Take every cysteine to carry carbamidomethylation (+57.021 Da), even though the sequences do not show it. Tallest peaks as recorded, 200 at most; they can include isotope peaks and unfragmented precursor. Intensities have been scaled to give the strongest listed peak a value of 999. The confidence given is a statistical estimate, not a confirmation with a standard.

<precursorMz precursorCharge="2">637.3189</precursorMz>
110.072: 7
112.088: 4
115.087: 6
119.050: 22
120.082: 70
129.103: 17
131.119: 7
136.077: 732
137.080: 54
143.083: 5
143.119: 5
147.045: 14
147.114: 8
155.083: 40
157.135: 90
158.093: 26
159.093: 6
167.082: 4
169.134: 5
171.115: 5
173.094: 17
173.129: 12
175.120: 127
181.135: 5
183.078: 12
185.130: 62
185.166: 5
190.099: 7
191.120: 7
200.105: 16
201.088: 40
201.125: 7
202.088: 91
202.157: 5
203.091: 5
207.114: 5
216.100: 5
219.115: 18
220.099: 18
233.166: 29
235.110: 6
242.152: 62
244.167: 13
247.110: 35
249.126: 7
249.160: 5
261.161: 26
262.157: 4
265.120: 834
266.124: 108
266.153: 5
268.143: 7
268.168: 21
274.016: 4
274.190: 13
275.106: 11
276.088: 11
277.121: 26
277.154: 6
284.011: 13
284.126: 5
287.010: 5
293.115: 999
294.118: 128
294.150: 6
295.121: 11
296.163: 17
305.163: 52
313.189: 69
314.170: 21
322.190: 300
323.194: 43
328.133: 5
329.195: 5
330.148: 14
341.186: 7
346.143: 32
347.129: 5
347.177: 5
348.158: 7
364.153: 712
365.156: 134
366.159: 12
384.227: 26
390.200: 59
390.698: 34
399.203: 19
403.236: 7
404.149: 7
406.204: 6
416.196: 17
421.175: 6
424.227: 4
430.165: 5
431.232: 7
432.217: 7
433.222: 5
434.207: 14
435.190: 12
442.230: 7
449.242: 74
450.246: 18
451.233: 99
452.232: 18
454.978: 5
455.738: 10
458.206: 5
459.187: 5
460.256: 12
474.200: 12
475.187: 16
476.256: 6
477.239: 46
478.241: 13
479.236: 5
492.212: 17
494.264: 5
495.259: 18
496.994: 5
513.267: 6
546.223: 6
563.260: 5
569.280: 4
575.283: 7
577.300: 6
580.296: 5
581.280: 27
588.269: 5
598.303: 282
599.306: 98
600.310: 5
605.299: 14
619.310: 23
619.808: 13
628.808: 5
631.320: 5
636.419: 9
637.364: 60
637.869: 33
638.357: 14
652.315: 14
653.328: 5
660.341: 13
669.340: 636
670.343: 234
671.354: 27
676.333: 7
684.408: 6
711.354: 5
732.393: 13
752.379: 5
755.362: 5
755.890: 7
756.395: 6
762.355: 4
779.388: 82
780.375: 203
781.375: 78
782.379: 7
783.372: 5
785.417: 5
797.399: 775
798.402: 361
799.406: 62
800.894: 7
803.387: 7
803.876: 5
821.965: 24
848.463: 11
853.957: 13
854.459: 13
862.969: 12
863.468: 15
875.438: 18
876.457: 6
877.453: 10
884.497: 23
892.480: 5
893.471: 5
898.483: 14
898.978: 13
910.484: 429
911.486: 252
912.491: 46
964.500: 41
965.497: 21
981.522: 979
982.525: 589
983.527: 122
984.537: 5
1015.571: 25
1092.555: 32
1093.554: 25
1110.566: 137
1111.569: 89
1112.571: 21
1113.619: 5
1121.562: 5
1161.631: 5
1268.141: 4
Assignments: 112.088 immonium R-17, 120.082 immonium F, 136.077 immonium Y, 137.080 immonium Y isotope, 157.135 int. AL-28, 158.093 y1-17, 173.094 int. EA-28, 175.120 y1, 183.078 int. EA-18, 185.130 int. AL, 191.120 int. AF-28, 200.105 int. QA, 201.088 int. EA, 219.115 int. AF, 242.152 int. LQ, 249.126 int. FE-28, 265.120 a2, 266.124 a2 isotope, 275.106 b2-18, 277.121 int. FE, 293.115 b2, 294.118 b2 isotope, 295.121 b2 2nd isotope, 296.163 int. EAL-18, 305.163 y2-17, 313.189 int. ALQ, 314.170 int. EAL, 322.190 y2, 323.194 y2 isotope, 330.148 int. AFE-18, 346.143 b3-18, 348.158 int. AFE, 364.153 b3, 365.156 b3 isotope, 366.159 b3 2nd isotope, 384.227 int. ALQA, 390.200 y6-18^2, 390.698 y6-18^2 isotope, 399.203 y6^2, 433.222 y3-18, 434.207 y3-17, 442.230 int. EALQ, 449.242 a4, 450.246 a4 isotope, 451.233 y3, 452.232 y3 isotope, 460.256 int. LQAF, 477.239 b4, 478.241 b4 isotope, 577.300 a5, 580.296 y4-18, 581.280 y4-17, 588.269 b5-17, 598.303 y4, 599.306 y4 isotope, 600.310 y4 2nd isotope, 605.299 b5, 628.808 precursor-17^2, 652.315 y5-17, 669.340 y5, 670.343 y5 isotope, 676.333 b6, 779.388 y6-18, 780.375 y6-17, 781.375 y6-17 isotope, 782.379 y6-17 2nd isotope, 797.399 y6, 798.402 y6 isotope, 799.406 y6 2nd isotope, 892.480 y7-18, 910.484 y7, 911.486 y7 isotope, 912.491 y7 2nd isotope, 964.500 y8-17, 965.497 y8-17 isotope, 981.522 y8, 982.525 y8 isotope, 983.527 y8 2nd isotope, 984.537 y8 3rd isotope, 1092.555 y9-18, 1093.554 y9-18 isotope, 1110.566 y9, 1111.569 y9 isotope, 1112.571 y9 2nd isotope
Best hit: YEALQAFEFR
Probability: 0.99
Lower-ranked matches: -
Elemental formula: C60H84N14O17
Calculated mass: 1272.6139 Da
Error: +7.3 ppm
Observed mass: 1272.623 Da
Order taken from the database: none

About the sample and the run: The biological source of the sample is Homo sapiens. Precursor fragmentation: HCD.